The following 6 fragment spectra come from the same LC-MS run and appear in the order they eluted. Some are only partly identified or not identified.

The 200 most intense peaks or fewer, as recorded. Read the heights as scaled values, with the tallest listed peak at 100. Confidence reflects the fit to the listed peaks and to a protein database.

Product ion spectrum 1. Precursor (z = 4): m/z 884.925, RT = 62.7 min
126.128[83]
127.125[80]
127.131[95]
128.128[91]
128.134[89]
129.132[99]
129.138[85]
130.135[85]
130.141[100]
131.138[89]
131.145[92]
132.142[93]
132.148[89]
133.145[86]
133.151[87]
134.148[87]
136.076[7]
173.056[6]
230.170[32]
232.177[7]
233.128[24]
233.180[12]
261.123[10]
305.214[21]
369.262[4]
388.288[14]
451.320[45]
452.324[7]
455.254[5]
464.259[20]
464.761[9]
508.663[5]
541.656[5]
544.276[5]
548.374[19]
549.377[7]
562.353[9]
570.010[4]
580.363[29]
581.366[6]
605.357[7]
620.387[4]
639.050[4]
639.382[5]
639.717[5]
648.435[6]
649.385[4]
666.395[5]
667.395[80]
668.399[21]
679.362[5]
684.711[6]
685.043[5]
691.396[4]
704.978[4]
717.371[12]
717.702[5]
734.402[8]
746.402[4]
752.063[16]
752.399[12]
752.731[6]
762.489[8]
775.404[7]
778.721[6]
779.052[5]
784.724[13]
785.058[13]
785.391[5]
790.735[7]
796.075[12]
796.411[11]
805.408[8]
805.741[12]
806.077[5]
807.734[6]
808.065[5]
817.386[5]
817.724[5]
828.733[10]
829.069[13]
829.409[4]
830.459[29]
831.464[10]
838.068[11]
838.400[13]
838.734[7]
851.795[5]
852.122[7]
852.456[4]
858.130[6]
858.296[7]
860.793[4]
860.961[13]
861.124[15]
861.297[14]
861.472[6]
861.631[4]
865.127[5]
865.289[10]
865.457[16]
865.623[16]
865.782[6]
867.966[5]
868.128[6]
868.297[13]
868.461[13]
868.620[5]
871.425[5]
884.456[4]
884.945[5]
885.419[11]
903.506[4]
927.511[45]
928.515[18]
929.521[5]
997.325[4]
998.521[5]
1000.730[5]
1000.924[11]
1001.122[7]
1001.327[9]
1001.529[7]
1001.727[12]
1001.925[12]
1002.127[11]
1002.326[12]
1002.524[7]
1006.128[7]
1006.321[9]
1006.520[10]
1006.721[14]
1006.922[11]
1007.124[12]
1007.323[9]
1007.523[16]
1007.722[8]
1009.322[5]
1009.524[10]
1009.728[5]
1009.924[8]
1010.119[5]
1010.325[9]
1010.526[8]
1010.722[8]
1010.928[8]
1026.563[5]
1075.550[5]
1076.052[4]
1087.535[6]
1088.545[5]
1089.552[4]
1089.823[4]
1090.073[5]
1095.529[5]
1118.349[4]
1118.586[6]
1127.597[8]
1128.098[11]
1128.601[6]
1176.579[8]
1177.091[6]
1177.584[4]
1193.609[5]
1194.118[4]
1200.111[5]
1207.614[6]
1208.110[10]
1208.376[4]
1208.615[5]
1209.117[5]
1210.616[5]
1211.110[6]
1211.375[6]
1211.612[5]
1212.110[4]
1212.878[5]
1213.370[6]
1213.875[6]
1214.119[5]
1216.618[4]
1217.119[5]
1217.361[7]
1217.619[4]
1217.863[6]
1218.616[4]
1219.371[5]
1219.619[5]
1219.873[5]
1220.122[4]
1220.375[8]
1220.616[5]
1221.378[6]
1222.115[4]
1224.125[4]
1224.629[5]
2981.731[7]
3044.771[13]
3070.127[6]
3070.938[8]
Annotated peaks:
451.320,y1 +K(+304.21)
580.363,y2 +E
667.395,y3 +S
830.459,y4 +Y
927.511,y5 +P
464.259,y5 2+
1087.535,y6 +C(+57.02)
544.276,y6 2+
369.262,b1 2+ +(+304.21)-K(+304.21)
817.386,b13 3+
562.353,y2-H2O
649.385,y3-H2O
455.254,y5-H2O 2+
648.435,b4-H3PO4 2+
704.978,b5-H3PO4 2+
762.489,b6-H3PO4 2+
903.506,b8-H3PO4 2+
1075.550,b11-H3PO4 2+
1176.579,b13-H3PO4 2+
136.076,imm. Y
305.214,whole tag
126.128,tag reporter
127.125,tag reporter
127.131,tag reporter
128.128,tag reporter
128.134,tag reporter
129.132,tag reporter
129.138,tag reporter
130.135,tag reporter
130.141,tag reporter
131.138,tag reporter
131.145,tag reporter
132.142,tag reporter
132.148,tag reporter
133.145,tag reporter
133.151,tag reporter
134.148,tag reporter
452.324,y1 M+1
464.761,y5 2+ M+1
581.366,y2 M+1
668.399,y3 M+1
817.724,b13 3+ M+1
831.464,y4 M+1
928.515,y5 M+1
929.521,y5 M+2
1076.052,b11-H3PO4 2+ M+1
1088.545,y6 M+1
1089.552,y6 M+2
Candidate: (+304.21)-K(+304.21)K(+304.21)GS(+79.97)LDS(+79.97)DNDDSDC(+57.02)PYSEK(+304.21) 98%
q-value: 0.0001 | Protein: Electrogenic sodium bicarbonate cotransporter 1 (Slc4a4, O88343)

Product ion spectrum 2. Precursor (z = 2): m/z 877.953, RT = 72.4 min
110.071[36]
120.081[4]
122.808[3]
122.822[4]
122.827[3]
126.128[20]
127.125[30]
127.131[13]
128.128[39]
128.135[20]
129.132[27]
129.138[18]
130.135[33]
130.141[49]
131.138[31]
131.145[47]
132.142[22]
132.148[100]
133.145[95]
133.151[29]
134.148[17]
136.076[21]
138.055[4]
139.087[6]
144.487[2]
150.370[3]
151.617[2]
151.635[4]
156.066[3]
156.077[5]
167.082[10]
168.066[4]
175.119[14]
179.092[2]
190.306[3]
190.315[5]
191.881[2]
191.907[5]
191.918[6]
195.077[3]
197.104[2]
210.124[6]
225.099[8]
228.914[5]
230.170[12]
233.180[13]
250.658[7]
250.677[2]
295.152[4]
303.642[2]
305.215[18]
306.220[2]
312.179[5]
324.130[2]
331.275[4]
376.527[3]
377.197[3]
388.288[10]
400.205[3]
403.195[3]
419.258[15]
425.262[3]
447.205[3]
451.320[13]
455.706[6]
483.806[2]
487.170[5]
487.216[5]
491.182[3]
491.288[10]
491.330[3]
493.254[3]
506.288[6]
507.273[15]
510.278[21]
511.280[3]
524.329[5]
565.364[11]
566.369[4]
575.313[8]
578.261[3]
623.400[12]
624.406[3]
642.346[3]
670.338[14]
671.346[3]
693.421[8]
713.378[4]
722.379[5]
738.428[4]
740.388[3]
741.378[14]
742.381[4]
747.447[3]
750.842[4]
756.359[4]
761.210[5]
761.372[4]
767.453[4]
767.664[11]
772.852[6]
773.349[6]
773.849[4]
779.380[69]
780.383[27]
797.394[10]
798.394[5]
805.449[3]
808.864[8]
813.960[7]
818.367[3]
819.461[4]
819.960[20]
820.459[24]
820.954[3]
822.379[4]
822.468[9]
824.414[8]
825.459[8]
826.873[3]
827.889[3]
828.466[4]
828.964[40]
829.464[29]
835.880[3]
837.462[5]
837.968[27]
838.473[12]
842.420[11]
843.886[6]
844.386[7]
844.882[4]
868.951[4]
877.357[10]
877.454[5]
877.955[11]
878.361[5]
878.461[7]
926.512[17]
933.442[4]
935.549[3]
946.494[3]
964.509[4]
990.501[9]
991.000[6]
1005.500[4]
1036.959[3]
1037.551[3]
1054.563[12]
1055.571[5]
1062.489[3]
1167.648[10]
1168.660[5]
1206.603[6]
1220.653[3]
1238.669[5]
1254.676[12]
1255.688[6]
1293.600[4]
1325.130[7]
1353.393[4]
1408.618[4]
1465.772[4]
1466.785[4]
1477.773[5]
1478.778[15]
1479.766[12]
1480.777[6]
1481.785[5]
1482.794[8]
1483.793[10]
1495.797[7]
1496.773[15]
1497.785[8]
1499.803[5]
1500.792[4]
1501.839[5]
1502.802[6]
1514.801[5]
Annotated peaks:
451.320,y1 +K(+304.21)
565.364,y2 +N
693.421,y3 +Q
822.468,y4 +E
935.549,y5 +L
419.258,b1 +(+304.21)-N
506.288,b2 +S
933.442,b5 +S(+79.97)FL
1062.489,b6 +E
1238.669,y8-H3PO4
575.313,b3-H3PO4
722.379,b4-H3PO4
964.509,b6-H3PO4
1206.603,b8-H3PO4
828.964,precursor-H3PO4 2+
868.951,precursor-H2O 2+
877.955,precursor 2+
120.081,imm. F
305.215,whole tag
126.128,tag reporter
127.125,tag reporter
127.131,tag reporter
128.128,tag reporter
128.135,tag reporter
129.132,tag reporter
129.138,tag reporter
130.135,tag reporter
130.141,tag reporter
131.138,tag reporter
131.145,tag reporter
132.142,tag reporter
132.148,tag reporter
133.145,tag reporter
133.151,tag reporter
134.148,tag reporter
306.220,whole tag M+1
566.369,y2 M+1
829.464,precursor-H3PO4 2+ M+1
878.461,precursor 2+ M+1
Candidate: (+304.21)-NSS(+79.97)FLEQNK(+304.21) 95%
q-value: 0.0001

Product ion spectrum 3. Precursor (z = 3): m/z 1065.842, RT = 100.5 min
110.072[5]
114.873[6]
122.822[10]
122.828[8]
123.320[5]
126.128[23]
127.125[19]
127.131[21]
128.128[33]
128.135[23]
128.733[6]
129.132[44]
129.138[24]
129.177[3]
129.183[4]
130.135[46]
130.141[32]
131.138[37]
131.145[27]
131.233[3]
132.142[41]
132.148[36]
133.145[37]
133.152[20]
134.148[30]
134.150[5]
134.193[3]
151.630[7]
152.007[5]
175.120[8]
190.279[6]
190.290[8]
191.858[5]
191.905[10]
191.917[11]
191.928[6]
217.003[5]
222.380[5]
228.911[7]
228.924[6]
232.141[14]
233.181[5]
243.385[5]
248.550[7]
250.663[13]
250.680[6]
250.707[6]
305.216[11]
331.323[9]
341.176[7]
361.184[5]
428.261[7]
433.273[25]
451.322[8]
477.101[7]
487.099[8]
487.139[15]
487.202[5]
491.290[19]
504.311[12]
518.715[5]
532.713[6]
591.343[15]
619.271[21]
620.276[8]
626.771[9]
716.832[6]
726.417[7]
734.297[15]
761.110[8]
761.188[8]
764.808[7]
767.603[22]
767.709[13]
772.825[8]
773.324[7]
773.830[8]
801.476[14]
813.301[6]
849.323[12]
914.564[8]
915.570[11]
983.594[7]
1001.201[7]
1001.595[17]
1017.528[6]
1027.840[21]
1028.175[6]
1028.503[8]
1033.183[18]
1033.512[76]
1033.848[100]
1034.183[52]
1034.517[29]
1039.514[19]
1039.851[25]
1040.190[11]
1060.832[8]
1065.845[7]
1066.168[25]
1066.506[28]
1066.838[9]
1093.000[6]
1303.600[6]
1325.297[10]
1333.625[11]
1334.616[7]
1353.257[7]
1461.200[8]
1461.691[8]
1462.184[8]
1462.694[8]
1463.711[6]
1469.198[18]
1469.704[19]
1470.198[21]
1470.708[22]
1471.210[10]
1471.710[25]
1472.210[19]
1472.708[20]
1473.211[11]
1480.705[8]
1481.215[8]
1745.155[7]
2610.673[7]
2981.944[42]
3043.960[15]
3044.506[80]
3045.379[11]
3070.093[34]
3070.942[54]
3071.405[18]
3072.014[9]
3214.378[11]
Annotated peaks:
175.120,y1 +R
232.141,y2 +G
361.184,y3 +E
619.271,y5 +EE
734.297,y6 +D
849.323,y7 +D
433.273,b1 +(+304.21)-Q
504.311,b2 +A
591.343,b3 +S
801.476,b5 +PL
914.564,b6 +I
1001.595,b7 +S
772.825,y13-H3PO4 2+
813.301,y13-NH3 2+
983.594,b7-H2O
1033.183,precursor-H3PO4 3+
305.216,whole tag
126.128,tag reporter
127.125,tag reporter
127.131,tag reporter
128.128,tag reporter
128.135,tag reporter
129.132,tag reporter
129.138,tag reporter
130.135,tag reporter
130.141,tag reporter
131.138,tag reporter
131.145,tag reporter
132.142,tag reporter
132.148,tag reporter
133.145,tag reporter
133.152,tag reporter
134.148,tag reporter
134.150,tag reporter
620.276,y5 M+1
773.324,y13-H3PO4 2+ M+1
773.830,y13-H3PO4 2+ M+2
Candidate: (+304.21)-QASPLISPLLNDQAC(+57.02)PRT(+79.97)DDEEEGR 98%
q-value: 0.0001 | Protein: FERM, ARHGEF and pleckstrin domain-containing protein 1 (Farp1, F8VPU2)

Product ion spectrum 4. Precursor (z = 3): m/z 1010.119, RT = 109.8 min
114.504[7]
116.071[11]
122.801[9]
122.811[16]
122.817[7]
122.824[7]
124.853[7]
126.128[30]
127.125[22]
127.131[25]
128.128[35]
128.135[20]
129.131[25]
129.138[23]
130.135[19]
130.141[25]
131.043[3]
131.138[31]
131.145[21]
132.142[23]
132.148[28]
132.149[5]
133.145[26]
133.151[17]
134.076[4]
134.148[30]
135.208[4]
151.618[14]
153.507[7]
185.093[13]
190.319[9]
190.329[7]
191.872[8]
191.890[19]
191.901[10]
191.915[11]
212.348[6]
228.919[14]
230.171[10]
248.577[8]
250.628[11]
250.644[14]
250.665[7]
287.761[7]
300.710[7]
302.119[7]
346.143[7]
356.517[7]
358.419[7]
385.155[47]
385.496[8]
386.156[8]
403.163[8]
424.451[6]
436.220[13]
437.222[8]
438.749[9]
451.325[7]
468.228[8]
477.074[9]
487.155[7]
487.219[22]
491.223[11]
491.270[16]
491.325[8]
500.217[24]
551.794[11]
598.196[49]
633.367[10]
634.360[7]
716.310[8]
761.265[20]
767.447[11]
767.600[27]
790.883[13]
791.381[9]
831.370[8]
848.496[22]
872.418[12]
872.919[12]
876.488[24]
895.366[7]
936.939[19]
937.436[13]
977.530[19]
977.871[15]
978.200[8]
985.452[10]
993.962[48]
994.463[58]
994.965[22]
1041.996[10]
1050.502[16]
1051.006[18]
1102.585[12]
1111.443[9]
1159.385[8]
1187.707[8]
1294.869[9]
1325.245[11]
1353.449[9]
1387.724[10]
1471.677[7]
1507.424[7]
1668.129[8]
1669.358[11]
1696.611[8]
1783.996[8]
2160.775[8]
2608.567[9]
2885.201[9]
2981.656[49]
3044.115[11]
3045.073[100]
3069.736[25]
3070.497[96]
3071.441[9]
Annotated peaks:
116.071,y1 +P
598.196,y5
633.367,b3 +(+304.21)-RGD
876.488,b6 +GSV
438.749,b6 2+
1102.585,b8 +PE
551.794,b8 2+
790.883,b13 2+
872.418,b14 2+ +Y
936.939,b15 2+ +E
993.962,b16 2+ +N
1050.502,b17 2+ +I
346.143,y3-H3PO4
403.163,y4-H3PO4
500.217,y5-H3PO4
831.370,y8-H3PO4
250.665,b2-H2O 2+
985.452,b16-NH3 2+
1041.996,b17-NH3 2+
848.496,a6
302.119,internal PGM(+15.99)
126.128,tag reporter
127.125,tag reporter
127.131,tag reporter
128.128,tag reporter
128.135,tag reporter
129.131,tag reporter
129.138,tag reporter
130.135,tag reporter
130.141,tag reporter
131.138,tag reporter
131.145,tag reporter
132.142,tag reporter
132.148,tag reporter
132.149,tag reporter
133.145,tag reporter
133.151,tag reporter
134.148,tag reporter
791.381,b13 2+ M+1
872.919,b14 2+ M+1
937.436,b15 2+ M+1
994.463,b16 2+ M+1
994.965,b16 2+ M+2
1051.006,b17 2+ M+1
Candidate: (+304.21)-RGDGSVPEYGGSNYENIPSFPGM(+15.99)T(+79.97)P 98%
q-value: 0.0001

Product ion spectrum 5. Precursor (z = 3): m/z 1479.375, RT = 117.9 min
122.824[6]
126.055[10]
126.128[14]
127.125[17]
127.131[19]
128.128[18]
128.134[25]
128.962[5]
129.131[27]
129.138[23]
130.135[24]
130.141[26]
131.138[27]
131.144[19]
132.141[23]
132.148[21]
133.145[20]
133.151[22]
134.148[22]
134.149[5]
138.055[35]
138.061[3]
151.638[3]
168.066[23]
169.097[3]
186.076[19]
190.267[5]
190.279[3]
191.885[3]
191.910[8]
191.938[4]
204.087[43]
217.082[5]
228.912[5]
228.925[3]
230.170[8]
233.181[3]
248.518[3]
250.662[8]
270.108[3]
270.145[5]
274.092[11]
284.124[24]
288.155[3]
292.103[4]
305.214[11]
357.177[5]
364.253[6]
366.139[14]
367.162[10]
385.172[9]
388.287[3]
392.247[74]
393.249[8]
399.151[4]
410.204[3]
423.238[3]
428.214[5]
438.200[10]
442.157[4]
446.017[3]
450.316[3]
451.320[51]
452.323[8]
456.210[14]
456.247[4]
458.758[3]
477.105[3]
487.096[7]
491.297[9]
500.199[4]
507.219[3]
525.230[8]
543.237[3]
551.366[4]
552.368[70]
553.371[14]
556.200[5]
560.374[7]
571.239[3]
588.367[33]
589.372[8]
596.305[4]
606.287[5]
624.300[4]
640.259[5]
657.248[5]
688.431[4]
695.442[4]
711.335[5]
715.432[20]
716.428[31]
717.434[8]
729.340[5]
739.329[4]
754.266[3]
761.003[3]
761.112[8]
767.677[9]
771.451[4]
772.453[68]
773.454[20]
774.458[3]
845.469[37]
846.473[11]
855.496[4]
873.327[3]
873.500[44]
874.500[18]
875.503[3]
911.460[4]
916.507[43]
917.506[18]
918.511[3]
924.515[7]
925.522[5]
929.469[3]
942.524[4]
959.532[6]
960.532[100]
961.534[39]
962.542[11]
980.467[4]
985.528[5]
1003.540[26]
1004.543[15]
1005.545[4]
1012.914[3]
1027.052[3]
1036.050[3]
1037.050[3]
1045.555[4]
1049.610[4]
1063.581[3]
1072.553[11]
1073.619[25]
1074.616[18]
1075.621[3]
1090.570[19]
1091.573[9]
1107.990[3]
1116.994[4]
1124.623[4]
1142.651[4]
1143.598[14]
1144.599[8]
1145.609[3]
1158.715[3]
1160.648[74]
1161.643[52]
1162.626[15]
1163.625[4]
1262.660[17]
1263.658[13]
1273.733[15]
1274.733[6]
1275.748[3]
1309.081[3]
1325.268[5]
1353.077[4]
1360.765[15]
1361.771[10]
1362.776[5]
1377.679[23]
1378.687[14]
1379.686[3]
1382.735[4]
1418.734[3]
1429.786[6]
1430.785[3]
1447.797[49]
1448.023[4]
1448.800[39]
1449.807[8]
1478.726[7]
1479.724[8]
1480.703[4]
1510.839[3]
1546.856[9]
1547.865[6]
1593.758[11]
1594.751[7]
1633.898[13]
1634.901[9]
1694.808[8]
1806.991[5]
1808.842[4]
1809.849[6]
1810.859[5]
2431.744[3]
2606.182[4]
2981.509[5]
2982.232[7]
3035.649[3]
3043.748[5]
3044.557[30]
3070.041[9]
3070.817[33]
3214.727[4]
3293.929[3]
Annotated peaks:
451.320,y1 +K(+304.21)
552.368,y2 +T
715.432,y3 +Y
772.453,y4 +G
873.500,y5 +T
960.532,y6 +S
1073.619,y7 +L
1160.648,y8 +S
1273.733,y9 +L
1360.765,y10 +S
1447.797,y11 +S
1546.856,y12 +V
1633.898,y13 +S
392.247,b1 +(+304.21)-S
588.367,b3 +PV
716.428,b4 +Q
845.469,b5 +E
916.507,b6 +A
1003.540,b7 +S
1090.570,b8 +S
1262.660,b10 +AT
1377.679,b11 +D
1593.758,b13 +TD
1694.808,b14 +T
1808.842,b15 +N
855.496,y5-H2O
942.524,y6-H2O
1429.786,y11-H2O
1036.050,y18-H2O 2+
985.528,b7-H2O
1072.553,b8-H2O
1143.598,b9-H2O
364.253,a1
560.374,a3
688.431,a4
169.097,internal PA
217.082,internal TD
270.145,internal SSL-H2O
284.124,internal DPA
288.155,internal SSL
357.177,internal VQE
385.172,internal PADT
399.151,internal DPAD
428.214,internal VQEA
456.210,internal PADTA
543.237,internal PADTAS
305.214,whole tag
126.128,tag reporter
127.125,tag reporter
127.131,tag reporter
128.128,tag reporter
128.134,tag reporter
129.131,tag reporter
129.138,tag reporter
130.135,tag reporter
130.141,tag reporter
131.138,tag reporter
131.144,tag reporter
132.141,tag reporter
132.148,tag reporter
133.145,tag reporter
133.151,tag reporter
134.148,tag reporter
134.149,tag reporter
393.249,b1 M+1
452.323,y1 M+1
553.371,y2 M+1
589.372,b3 M+1
717.434,b4 M+1
773.454,y4 M+1
774.458,y4 M+2
846.473,b5 M+1
874.500,y5 M+1
875.503,y5 M+2
917.506,b6 M+1
918.511,b6 M+2
961.534,y6 M+1
962.542,y6 M+2
1004.543,b7 M+1
1005.545,b7 M+2
1074.616,y7 M+1
1075.621,y7 M+2
1091.573,b8 M+1
1144.599,b9-H2O M+1
1145.609,b9-H2O M+2
1161.643,y8 M+1
1263.658,b10 M+1
1274.733,y9 M+1
1361.771,y10 M+1
1362.776,y10 M+2
1378.687,b11 M+1
1379.686,b11 M+2
1430.785,y11-H2O M+1
1448.800,y11 M+1
1449.807,y11 M+2
1547.865,y12 M+1
1594.751,b13 M+1
1634.901,y13 M+1
1809.849,b15 M+1
1810.859,b15 M+2
Candidate: (+304.21)-SPVQEASSATDTDTNS(+79.97)QEDPADTASVSSLSLSTGYTK(+304.21) 70% / (+304.21)-SPVQEASSATDTDTNSQEDPADT(+79.97)ASVSSLSLSTGYTK(+304.21) 15%
Positional isomers that this scan does not fully resolve.
Protein: Protein FAM91A1 (Fam91a1, Q3UVG3)

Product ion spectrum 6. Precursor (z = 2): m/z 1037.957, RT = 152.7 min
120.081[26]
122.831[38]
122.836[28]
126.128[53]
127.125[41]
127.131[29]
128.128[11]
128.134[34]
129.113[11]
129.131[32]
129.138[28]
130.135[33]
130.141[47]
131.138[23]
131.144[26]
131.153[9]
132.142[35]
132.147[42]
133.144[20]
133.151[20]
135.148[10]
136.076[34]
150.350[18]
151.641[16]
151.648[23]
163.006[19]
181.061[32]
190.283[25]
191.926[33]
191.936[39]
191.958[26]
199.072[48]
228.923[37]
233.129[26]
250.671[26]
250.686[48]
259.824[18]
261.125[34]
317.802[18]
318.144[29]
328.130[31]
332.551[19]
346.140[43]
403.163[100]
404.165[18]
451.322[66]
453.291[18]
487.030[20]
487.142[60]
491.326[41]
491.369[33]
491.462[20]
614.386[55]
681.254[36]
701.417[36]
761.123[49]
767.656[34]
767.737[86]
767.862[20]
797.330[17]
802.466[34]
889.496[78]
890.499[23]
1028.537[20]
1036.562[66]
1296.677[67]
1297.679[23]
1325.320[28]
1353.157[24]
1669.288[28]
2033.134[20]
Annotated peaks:
451.322,y1 +K(+304.21)
614.386,y2 +Y
701.417,y3 +S
802.466,y4 +T
889.496,y5 +S
1296.677,y8 +PYF
199.072,b2-H3PO4
346.140,b3-H3PO4
403.163,b4-H3PO4
681.254,b6-H3PO4
120.081,imm. F
136.076,imm. Y
126.128,tag reporter
127.125,tag reporter
127.131,tag reporter
128.128,tag reporter
128.134,tag reporter
129.131,tag reporter
129.138,tag reporter
130.135,tag reporter
130.141,tag reporter
131.138,tag reporter
131.144,tag reporter
132.142,tag reporter
132.147,tag reporter
133.144,tag reporter
133.151,tag reporter
135.148,tag reporter
404.165,b4-H3PO4 M+1
890.499,y5 M+1
1297.679,y8 M+1
Candidate: (+42.01)-SS(+79.97)FGYDPYFSTSYK(+304.21) 50% / (+42.01)-S(+79.97)SFGYDPYFSTSYK(+304.21) 50%
Positional isomers that this scan does not fully resolve.
Protein: Neurofilament light polypeptide (Nefl, P08551)

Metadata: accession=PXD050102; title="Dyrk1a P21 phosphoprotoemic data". The sample material stems from Mus musculus. The study characterises knock-in mice carrying a human autism-linked Dyrk1a frameshift mutation (I48K) and tests whether early chronic lithium treatment rescues their phenotypes. Whole-brain phospho-proteomes were compared between wild-type and mutant mice, vehicle- or lithium-treated, at postnatal day 21. Only two fraction runs are deposited, so each run likely holds several conditions. Whole brains snap-frozen, trypsin-digested, fractionated by solid-phase extraction; phosphopeptides enriched by site-specific antibody immunoaffinity (protein A beads); LC-MS/MS on Orbitrap Fusion. enzyme=trypsin. Fragmentation: HCD; instrument: Orbitrap Fusion.